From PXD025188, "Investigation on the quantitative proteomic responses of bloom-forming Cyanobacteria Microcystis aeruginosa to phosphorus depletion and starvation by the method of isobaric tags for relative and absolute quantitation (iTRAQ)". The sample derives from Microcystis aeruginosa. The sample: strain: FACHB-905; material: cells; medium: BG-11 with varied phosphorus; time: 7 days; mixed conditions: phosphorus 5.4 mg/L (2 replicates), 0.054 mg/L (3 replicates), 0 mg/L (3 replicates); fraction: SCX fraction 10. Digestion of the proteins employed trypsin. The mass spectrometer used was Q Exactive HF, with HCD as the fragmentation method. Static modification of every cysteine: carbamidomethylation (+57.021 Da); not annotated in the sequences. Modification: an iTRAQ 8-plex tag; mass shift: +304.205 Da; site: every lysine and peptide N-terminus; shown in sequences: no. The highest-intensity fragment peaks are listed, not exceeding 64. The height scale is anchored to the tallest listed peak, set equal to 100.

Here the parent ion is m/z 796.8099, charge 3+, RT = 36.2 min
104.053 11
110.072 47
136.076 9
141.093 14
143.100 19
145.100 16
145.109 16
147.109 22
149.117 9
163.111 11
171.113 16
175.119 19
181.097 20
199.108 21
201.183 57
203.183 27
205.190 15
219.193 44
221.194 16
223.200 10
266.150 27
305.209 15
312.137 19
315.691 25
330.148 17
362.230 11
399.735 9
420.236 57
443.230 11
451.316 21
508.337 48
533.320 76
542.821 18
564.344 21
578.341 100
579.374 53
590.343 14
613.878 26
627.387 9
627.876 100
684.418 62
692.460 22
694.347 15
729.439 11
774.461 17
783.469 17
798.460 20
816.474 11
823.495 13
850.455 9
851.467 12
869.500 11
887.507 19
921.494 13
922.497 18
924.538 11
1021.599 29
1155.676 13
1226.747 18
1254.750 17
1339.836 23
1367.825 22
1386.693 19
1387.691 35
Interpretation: GIDRPAIGAVLPTMLAGK (prob. 99%)
Calculated mass: 2387.4184 Da | Cleavages seen: 12 of 17 | Protein's organism: Microcystis aeruginosa | Order not fixed by the main ion series: I2-D3, R4-G8
Marked peaks:
| m/z | ion |
|---|---|
| 627.876 | b10++ |
| 578.341 | b9++ |
| 684.418 | b11++ |
| 579.374 | y3 |
| 508.337 | y2 |
| 1021.599 | y7 |
| 1339.836 | a11 |
| 692.460 | y4 |
| 1367.825 | b11 |
| 451.316 | y1 |
| 312.137 | PTM-H2O internal |
| 542.821 | b8++ |
| 1226.747 | a10 |
| 783.469 | b13++ |
| 774.461 | b13-H2O++ |
| 330.148 | PTM internal |
| 1254.750 | b10 |
| 305.209 | intact tag |
| 590.343 | b3 |
| 823.495 | y5 |
| 1155.676 | b9 |
| 443.230 | LPTM internal |
| 924.538 | y6 |
| 729.439 | y12-NH3++ |
| 104.053 | immonium M |
| 362.230 | b1 |